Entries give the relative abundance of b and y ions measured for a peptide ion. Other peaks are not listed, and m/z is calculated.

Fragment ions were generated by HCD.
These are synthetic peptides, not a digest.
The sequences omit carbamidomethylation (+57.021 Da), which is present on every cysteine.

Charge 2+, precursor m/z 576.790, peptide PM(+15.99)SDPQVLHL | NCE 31
<pre>
132.102  21% y1
245.095  50% b2
269.161  100% y2
332.127  8% b3
353.716  6% y6++
382.245  28% y3
447.154  69% b4
481.313  7% y4
511.242  17% b9++
528.263  5% y9++
672.266  30% b6
706.425  94% y6
771.334  35% b7
821.452  12% y7
884.418  40% b8
908.484  42% y8
1055.519  19% y9
</pre>

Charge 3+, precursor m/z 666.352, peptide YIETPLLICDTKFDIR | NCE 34
<pre>
175.119  16% y1
277.155  29% b2
288.203  100% y2
403.230  4% y3
406.197  9% b3
527.753  5% y8++
550.298  6% y4
584.295  7% y9++
640.837  18% y10++
678.393  4% y5
697.379  8% y11++
745.905  53% y12++
779.441  18% y6
796.429  11% y13++
860.951  7% y14++
894.468  14% y7
1054.499  56% y8
1167.583  46% y9
1280.667  23% y10
1393.751  4% y11
1490.804  6% y12
</pre>

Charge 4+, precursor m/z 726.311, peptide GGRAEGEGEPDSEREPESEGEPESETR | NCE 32
<pre>
175.119  4% y1
271.151  2% b3
276.167  13% y2
357.662  3% b8++
359.672  75% y6++
405.209  2% y3
422.183  4% b9++
470.710  4% b10++
471.231  7% b5
492.241  25% y4
528.253  4% b6
621.284  16% y5
657.295  14% b7
687.294  5% y18+++
714.317  23% b8
718.337  100% y6
778.832  10% b15++
816.361  7% y14++
827.359  2% b16++
843.359  52% b9
847.379  3% y7
880.882  2% y15++
891.880  16% b17++
904.401  14% y8
924.398  10% y16++
935.396  8% b18++
940.412  6% b10
981.912  6% y17++
999.917  14% b19++
1028.428  24% b20++
1030.438  35% y18++
1033.443  2% y9
1055.439  6% b11
1092.949  36% b21++
1120.475  3% y10
1346.571  1% y12
</pre>

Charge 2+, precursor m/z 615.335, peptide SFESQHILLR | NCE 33
<pre>
175.119  60% y1
235.108  60% b2
288.203  33% y2
326.219  12% y5++
364.150  26% b3
401.287  55% y3
433.764  20% y7++
451.182  8% b4
498.285  32% y8++
514.371  43% y4
571.819  21% y9++
651.430  96% y5
716.300  18% b6
779.489  34% y6
829.384  17% b7
866.521  100% y7
942.468  9% b8
995.563  98% y8
</pre>

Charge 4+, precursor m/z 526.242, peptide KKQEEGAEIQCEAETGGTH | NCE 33
<pre>
129.066  15% y2++
129.102  32% b2++
156.077  100% y1
236.611  6% y5++
257.124  13% y2
257.197  2% b2
314.146  10% y3
371.167  33% y4
381.200  3% b10+++
385.256  2% b3
386.203  5% b7++
434.543  3% b11+++
450.725  46% b8++
472.215  45% y5
481.188  2% y9++
507.267  32% b9++
514.298  2% b4
571.296  30% b10++
601.258  22% y6
643.341  5% b5
651.311  11% b11++
672.295  25% y7
700.362  1% b6
715.833  7% b12++
751.351  3% b13++
771.400  5% b7
801.337  4% y8
900.442  15% b8
961.368  4% y9
1013.526  7% b9
1141.585  2% b10
</pre>

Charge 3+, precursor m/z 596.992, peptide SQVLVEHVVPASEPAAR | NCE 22
<pre>
207.627  4% y4++
216.098  41% b2
315.166  16% b3
397.214  5% b7++
399.709  98% y8++
414.246  18% y4
428.250  4% b4
446.748  34% b8++
449.243  4% y9++
496.282  21% b9++
527.319  2% b5
543.289  3% y5
544.809  4% b10++
567.307  3% y11++
580.327  3% b11++
623.843  2% b12++
630.321  13% y6
631.828  5% y12++
681.362  12% y13++
688.364  1% b13++
701.358  7% y7
737.904  41% y14++
787.438  75% y15++
793.420  5% b7
798.410  100% y8
892.489  28% b8
897.479  5% y9
991.557  43% b9
996.547  1% y10
</pre>

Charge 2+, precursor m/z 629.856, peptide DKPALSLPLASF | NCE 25
<pre>
166.086  47% y1
244.129  17% b2
253.118  100% y2
324.155  14% y3
363.213  1% b7++
411.740  14% b8++
437.239  1% y4
468.282  10% b9++
503.800  23% b10++
525.303  21% b5
534.292  49% y5
547.316  18% b11++
612.335  10% b6
647.376  7% y6
725.419  32% b7
734.408  4% y7
822.472  2% b8
847.492  1% y8
935.556  21% b9
1006.593  40% b10
1015.582  11% y10
1093.625  12% b11
</pre>

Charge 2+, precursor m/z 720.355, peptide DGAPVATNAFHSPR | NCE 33
<pre>
173.056  22% b2
175.119  3% y1
244.093  13% b3
272.172  14% y2
341.146  10% b4
359.204  20% y3
414.709  1% y7++
440.214  6% b5
465.233  4% y8++
496.263  14% y4
500.752  16% y9++
511.251  4% b6
550.286  6% y10++
598.812  100% y11++
633.299  4% b13++
634.331  5% y12++
643.331  13% y5
662.841  5% y13++
714.368  10% y6
797.379  1% b9
828.411  18% y7
929.459  33% y8
1000.496  46% y9
1081.506  2% b11
1099.564  13% y10
1168.538  2% b12
1196.617  23% y11
</pre>

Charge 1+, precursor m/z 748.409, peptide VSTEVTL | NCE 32
<pre>
132.102  1% y1
187.108  16% b2
233.150  23% y2
288.155  8% b3
332.218  6% y3
417.198  100% b4
516.266  14% b5
617.314  5% b6
</pre>

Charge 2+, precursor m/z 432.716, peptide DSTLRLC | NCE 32
<pre>
179.048  33% y1
203.066  11% b2
281.163  3% y4++
292.133  16% y2
304.114  2% b3
331.686  2% y5++
448.234  57% y3
561.318  100% y4
573.299  11% b5
662.365  90% y5
686.383  2% b6
749.397  6% y6
</pre>

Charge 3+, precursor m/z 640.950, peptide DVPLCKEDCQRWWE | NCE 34
<pre>
148.060  100% y1
215.103  43% b2
334.140  20% y2
520.219  6% y3
668.791  26% y9++
676.320  22% y4
748.806  81% y10++
804.379  16% y5
805.348  52% y11++
853.874  83% y12++
964.409  30% y6
1079.436  35% y7
1208.479  38% y8
1336.574  12% y9
</pre>

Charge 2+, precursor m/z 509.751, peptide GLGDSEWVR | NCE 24
<pre>
171.113  24% b2
175.119  5% y1
228.134  5% b3
274.187  3% y2
343.161  5% b4
430.193  1% b5
460.267  8% y3
481.241  4% y8++
589.309  6% y4
676.341  19% y5
791.368  10% y6
844.384  1% b8
848.390  100% y7
</pre>